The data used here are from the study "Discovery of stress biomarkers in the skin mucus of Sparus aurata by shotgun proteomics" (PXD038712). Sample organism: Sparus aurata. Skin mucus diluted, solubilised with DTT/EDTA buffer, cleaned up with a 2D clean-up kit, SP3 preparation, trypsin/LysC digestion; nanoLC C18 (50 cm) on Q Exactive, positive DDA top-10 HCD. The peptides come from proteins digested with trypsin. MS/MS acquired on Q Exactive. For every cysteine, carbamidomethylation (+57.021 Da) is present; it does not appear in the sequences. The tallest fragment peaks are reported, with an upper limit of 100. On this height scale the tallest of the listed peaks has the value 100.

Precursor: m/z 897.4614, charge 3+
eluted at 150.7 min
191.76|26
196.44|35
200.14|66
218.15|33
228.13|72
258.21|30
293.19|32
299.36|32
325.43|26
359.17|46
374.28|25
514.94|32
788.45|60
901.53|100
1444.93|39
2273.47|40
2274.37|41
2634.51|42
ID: NLMNLFAEVSAENDQLLSQLEIAK, 60%
Measured neutral mass: 2689.362 Da
Fragment annotation: y8 = 901.53; b2 = 228.13; a2 = 200.14; y7 = 788.45; b3 = 359.17; y2 = 218.15